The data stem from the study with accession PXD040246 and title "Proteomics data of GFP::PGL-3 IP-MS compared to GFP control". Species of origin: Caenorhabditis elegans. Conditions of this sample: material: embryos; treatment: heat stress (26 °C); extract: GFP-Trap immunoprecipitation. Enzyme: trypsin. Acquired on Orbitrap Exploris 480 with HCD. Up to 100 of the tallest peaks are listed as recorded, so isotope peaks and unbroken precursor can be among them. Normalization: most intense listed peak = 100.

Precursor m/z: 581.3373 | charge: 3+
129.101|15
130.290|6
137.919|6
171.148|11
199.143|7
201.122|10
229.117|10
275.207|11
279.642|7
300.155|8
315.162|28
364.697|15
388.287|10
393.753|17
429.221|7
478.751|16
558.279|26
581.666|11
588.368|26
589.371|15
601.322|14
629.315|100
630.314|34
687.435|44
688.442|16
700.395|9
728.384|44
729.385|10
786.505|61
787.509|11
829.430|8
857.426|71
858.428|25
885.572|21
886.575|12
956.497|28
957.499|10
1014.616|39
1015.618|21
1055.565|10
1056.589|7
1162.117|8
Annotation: 275.21: y2 +KK, 388.29: y3 +L, 588.37: y5 +AE, 687.44: y6 +V, 786.51: y7 +V, 393.75: y7(2+), 885.57: y8 +V, 1014.62: y9 +E, 558.28: b5, 279.64: b5(2+), 629.32: b6 +A, 315.16: b6(2+), 728.38: b7 +V, 364.70: b7(2+), 857.43: b8 +E, 429.22: b8(2+), 956.50: b9 +V, 478.75: b9(2+), 1055.57: b10 +V, 129.10: y1-H2O, 601.32: a6, 829.43: a8, 171.15: VV-CO internal, 199.14: VV internal, 201.12: VE-CO internal, 229.12: VE internal, 300.16: AVE internal, 589.37: y5+i, 630.31: b6+i, 688.44: y6+i, 729.39: b7+i, 787.51: y7+i, 858.43: b8+i, 886.58: y8+i, 957.50: b9+i, 1015.62: y9+i
Putative peptide: RGVMNAVEVVVAELKK (secure)
PTMs: none
Molecular formula: C76H136N22O22S
Monoisotopic mass: 1740.9920 Da
Precursor error: -1.1 ppm
Share of listed intensity explained: 95%
Cleavages seen: 9 of 15
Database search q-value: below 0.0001
Precursor neutral mass: 1740.990 Da
Stretches of unproven order: R1-N5, A12-E13